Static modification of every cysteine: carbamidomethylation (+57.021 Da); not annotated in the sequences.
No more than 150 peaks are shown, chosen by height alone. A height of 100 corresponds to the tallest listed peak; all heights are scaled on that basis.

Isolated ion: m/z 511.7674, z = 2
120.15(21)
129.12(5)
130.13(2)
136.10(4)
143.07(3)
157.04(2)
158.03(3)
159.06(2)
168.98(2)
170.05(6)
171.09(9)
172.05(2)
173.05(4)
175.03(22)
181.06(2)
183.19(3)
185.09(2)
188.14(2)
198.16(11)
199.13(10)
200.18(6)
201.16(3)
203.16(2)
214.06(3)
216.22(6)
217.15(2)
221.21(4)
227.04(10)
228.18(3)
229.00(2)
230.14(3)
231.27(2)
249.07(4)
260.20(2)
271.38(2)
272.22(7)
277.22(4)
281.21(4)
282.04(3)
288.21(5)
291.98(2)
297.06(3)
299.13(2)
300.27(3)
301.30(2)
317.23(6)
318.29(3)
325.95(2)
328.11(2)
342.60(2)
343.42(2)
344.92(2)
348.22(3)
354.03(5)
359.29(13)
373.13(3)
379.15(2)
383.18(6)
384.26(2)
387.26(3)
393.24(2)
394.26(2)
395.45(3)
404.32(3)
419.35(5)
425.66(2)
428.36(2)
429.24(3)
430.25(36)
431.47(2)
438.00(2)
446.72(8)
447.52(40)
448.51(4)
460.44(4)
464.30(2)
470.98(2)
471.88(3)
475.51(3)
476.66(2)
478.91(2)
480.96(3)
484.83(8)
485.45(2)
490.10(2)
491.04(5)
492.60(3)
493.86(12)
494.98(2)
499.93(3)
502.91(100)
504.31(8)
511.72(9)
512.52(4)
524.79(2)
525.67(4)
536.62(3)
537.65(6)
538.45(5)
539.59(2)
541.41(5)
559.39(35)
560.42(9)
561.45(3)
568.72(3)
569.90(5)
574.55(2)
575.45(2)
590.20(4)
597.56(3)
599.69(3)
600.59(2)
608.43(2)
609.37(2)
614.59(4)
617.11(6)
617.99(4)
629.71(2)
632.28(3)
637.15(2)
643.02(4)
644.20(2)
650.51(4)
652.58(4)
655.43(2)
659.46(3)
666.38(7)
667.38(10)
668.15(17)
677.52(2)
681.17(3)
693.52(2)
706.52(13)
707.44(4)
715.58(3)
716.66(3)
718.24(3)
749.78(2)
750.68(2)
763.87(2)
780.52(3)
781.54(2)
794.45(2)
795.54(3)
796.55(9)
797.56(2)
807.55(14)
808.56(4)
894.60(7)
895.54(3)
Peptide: QSTFEAALR (prob. 99%)
Elemental formula: C44H71N13O15
Calculated mass: 1021.5193 Da
Neutral mass: 1021.520 Da
Order not fixed by the main ion series: none
What each peak is:
175.03: y1
288.21: y2
359.29: y3
430.25: y4
559.39: y5
706.52: y6
807.55: y7
447.52: y8++
216.22: b2
317.23: b3
464.30: b4
198.16: b2-H2O
300.27: b3-NH3
188.14: a2
502.91: prec-H2O++
120.15: F immonium
560.42: y5 M+1
808.56: y7 M+1

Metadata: The biological source of the sample is Methylorubrum extorquens PA1. Experimental condition: strain: PA1; material: bacterial cells. Protease: trypsin. Run on Orbitrap Fusion, fragmented with HCD. MS2 resolution: low (0.5 m/z tolerance).